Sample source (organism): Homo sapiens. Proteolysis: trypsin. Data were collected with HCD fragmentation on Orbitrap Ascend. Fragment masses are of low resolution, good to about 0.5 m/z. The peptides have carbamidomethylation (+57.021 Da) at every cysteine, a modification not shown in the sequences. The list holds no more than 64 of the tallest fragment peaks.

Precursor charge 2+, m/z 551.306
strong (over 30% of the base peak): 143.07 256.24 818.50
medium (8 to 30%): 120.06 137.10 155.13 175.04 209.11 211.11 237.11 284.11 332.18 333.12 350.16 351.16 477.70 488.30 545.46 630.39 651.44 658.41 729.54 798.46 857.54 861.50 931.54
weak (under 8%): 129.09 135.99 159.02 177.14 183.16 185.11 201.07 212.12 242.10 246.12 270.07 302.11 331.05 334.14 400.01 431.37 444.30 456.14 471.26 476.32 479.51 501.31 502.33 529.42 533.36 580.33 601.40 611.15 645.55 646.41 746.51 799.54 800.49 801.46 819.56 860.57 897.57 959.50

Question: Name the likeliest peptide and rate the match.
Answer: FPQVQAFVR(+10.01) (prob. 0.99)

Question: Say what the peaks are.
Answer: 185.11 [y1] | 284.11 [y2] | 431.37 [y3] | 630.39 [y5] | 729.54 [y6] | 857.54 [y7] | 818.50 [b7] | 801.46 [b7-NH3] | 444.30 [a4] | 819.56 [b7 isotope]

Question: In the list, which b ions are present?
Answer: b7.